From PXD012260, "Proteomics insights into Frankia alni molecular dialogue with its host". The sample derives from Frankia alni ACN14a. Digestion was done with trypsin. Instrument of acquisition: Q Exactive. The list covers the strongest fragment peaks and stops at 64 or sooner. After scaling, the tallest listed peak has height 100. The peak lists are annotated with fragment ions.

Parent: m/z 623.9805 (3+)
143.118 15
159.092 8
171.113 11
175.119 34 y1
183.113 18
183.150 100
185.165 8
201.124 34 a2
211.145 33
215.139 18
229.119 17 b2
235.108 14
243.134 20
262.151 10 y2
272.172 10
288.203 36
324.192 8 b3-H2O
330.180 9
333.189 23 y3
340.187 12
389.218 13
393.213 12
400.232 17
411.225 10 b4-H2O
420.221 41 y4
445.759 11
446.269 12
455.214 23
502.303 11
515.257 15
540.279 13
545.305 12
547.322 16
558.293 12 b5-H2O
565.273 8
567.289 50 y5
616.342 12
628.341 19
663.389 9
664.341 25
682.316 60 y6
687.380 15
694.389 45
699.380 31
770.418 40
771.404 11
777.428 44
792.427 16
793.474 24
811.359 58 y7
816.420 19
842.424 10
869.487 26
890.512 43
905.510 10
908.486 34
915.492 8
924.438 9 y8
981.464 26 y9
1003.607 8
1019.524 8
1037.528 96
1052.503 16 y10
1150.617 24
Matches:
1. EVLSFIEAGLEDFSASR 99%
Mods: none
Chemical formula: C83H128N20O29
Calculated monoisotopic mass: 1868.9156 Da
Matched intensity: 28%
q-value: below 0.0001
Neutral mass: 1868.920 Da
Apparently also in the isolation window: ISGDADLVALVEAAAADLR, 3+, precursor 624.00. Ions: y2 at 288.203; y5 at 545.305; y6 at 616.342; y7 at 687.380; y8 at 816.420; b9 at 842.424; y9 at 915.492